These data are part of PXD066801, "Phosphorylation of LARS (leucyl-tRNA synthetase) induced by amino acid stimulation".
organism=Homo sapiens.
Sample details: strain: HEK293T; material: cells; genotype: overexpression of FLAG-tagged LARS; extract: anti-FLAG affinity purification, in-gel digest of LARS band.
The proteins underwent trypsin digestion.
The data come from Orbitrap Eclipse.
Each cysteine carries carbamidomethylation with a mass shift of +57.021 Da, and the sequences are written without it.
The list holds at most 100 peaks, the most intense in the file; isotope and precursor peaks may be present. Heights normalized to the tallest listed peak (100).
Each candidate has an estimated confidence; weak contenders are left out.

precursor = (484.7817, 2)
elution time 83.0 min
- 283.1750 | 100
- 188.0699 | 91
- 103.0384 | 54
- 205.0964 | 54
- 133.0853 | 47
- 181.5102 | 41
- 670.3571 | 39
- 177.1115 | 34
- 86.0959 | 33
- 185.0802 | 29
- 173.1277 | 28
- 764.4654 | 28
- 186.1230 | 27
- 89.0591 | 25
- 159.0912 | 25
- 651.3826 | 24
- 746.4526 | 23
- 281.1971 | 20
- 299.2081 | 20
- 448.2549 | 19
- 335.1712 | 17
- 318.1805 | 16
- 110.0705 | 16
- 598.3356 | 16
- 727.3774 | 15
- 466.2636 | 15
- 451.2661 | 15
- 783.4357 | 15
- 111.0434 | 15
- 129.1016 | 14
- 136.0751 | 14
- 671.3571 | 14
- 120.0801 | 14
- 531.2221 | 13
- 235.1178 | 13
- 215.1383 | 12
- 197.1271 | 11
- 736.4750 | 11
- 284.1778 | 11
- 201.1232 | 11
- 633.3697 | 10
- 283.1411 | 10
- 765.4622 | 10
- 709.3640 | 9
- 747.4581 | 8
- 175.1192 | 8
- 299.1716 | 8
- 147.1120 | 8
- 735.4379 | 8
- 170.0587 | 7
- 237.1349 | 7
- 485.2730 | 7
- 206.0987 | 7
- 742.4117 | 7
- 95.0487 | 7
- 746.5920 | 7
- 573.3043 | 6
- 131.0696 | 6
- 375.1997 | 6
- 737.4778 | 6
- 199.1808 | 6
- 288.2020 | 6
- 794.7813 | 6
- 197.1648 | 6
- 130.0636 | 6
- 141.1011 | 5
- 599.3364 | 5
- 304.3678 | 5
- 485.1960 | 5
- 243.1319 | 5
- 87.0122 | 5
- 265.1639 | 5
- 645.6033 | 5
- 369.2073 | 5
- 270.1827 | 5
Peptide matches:
1. GKLPGPTLW, probability 98%
PTMs: none
Mass error: -0.3 ppm
Protein: Adenine phosphoribosyltransferase (APRT, P07741)
Protein positions: 90-98
Species: Homo sapiens
Measured neutral mass: 967.549 Da
Order not fixed by the main ion series: G1-K2, G5-T7
Peak labels:
imm. L/I 86.0959
imm. W 159.0912
b2 186.1230
y1 205.0964
y1 iso1 206.0987
b3-H2O 281.1971
b3 299.2081
y2 318.1805
int. PGPTL 466.2636
y5 573.3043
b7-H2O 633.3697
b7 651.3826
y6 670.3571
y6 iso1 671.3571
a8 736.4750
a8 iso1 737.4778
b8-H2O 746.4526
b8-H2O iso1 747.4581
b8 764.4654
b8 iso1 765.4622
y7 783.4357